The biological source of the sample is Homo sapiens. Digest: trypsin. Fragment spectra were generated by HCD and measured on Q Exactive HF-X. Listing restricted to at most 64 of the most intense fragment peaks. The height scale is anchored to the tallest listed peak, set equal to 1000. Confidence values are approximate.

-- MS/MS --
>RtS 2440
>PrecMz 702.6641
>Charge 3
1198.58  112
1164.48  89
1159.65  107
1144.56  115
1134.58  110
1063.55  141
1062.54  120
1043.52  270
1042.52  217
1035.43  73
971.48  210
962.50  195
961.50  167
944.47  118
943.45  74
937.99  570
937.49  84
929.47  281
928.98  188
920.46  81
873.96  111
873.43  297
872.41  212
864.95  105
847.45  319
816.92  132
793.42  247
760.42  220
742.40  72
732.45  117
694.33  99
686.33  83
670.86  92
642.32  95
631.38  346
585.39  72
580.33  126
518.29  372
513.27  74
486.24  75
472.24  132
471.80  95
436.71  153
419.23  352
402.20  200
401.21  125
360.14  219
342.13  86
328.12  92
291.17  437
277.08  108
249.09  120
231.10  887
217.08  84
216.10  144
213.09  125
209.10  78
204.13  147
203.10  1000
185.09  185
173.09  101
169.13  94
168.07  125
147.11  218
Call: M[+15.9949]EEDPDDVPHGHITSLAVK
Conf.: about even
Runners-up: nothing close
Precursor neutral mass: 2104.970 Da
Peak annotations: y1 147.11; y11 1159.65; y11²⁺ 580.33; y15²⁺ 793.42; b2 277.08; b2-CH4SO 213.09; b3-CH4SO 342.13; a2 249.09